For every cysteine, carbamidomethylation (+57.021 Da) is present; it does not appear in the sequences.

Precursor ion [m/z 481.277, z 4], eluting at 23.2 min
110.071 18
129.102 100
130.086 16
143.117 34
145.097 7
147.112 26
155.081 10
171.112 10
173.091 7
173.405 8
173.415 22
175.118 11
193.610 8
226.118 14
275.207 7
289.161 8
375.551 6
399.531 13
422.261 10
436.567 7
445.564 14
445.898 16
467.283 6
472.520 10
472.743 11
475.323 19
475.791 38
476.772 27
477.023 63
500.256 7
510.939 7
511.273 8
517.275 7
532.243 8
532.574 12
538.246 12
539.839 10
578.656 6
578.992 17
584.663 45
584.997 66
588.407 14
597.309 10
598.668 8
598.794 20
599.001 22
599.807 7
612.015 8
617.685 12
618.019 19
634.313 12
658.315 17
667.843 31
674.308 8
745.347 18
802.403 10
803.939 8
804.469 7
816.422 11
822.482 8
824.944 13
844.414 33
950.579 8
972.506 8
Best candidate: AVSREDSVKPGAHLTVKK - 99%
Modified residues: none | Elemental formula: C83H144N26O26 | Monoisotopic mass: 1921.0745 Da | Backbone bonds with an ion: 10 of 17 | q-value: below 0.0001
Ions assigned:
y1-H2O 129.102
y16 3+ 13C 584.997
precursor-NH3 4+ 477.023
y16 3+ 584.663
y9 2+ 475.791
a2 143.117
b8 844.414
b13 2+ 667.843
precursor-H2O 4+ 476.772
y1 147.112
y17 3+ 13C 618.019
y4 475.323
b7 745.347
immonium H 110.071
b6 658.315
b13 3+ 13C 445.898
y1-NH3 130.086
y5 588.407
b13 3+ 445.564
internal PGA 226.118
y17 3+ 617.685
a8 816.422
y12 3+ 422.261
internal PG 155.081
b2 171.112
y10 2+ 539.839
y9 950.579
b9 972.506
y2 275.207
y9-NH3 2+ 467.283

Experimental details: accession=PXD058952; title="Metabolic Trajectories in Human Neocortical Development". Derived from Homo sapiens. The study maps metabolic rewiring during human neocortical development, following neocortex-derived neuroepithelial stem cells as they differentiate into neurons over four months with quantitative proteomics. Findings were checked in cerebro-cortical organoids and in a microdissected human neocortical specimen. The enzyme used for digestion was trypsin. Instrument used: Orbitrap Fusion. Fragmentation used: HCD.